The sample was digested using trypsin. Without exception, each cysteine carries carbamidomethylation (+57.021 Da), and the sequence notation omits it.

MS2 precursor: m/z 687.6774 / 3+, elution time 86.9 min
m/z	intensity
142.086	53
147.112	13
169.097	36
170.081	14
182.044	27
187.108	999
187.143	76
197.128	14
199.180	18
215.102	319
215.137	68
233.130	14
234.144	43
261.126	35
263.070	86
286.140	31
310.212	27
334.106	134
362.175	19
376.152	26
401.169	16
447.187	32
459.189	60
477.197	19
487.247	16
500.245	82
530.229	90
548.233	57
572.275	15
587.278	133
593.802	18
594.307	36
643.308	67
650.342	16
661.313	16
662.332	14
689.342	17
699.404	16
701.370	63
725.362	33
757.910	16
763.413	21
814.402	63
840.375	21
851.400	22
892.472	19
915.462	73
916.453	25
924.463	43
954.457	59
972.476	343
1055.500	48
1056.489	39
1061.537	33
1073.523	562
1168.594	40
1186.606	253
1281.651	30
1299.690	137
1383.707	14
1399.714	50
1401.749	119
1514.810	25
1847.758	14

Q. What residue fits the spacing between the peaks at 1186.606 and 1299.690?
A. gap=113.084; residue=leucine or isoleucine (L/I); residue mass=113.084

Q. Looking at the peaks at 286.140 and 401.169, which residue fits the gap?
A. A difference of 115.029 is observed; it matches aspartate (D), residue mass 115.027.

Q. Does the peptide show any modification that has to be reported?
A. Yes, modified as follows: oxidation on M5.

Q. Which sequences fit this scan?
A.
1. DVADM(ox)LTLLTGTNLSHESK (prob. 99%)

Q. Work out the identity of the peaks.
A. 187.11 [a2], 1073.52 [y10], 972.48 [y9], 215.10 [b2], 1186.61 [y11], 1299.69 [y12], 334.11 [int(ADM(ox))], 587.28 [y5], 263.07 [int(DM(ox))], 500.25 [y4], 187.14 [int(LT-CO)], 915.46 [y8], 215.14 [int(LT)], 814.40 [y7], 954.46 [y9-H2O], 1055.50 [y10-H2O], 234.14 [y2], 1168.59 [y11-H2O], 1056.49 [y10-NH3], 261.13 [int(M(ox)L)], 447.19 [int(ADM(ox)L)], 286.14 [b3], 376.15 [int(DM(ox)L)], 362.18 [int(M(ox)LT)], 477.20 [int(DM(ox)LT)], 593.80 [y11 2+], 401.17 [b4], 650.34 [y12 2+], 233.13 [int(M(ox)L-CO)], 1383.71 [y13-NH3], 197.13 [int(LT-H2O)], 147.11 [y1]

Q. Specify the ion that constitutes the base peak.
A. It is a2 at m/z 187.108: the first 2 residues (DV), charge 1+, minus CO.

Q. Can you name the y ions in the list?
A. y1, y2, y4, y5, y7, y8, y9, y10, y11 and y12.

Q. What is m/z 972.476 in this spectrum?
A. Ion: y9. m/z: 972.476. Corresponds to the last 9 residues (GTNLSHESK), charge 1+.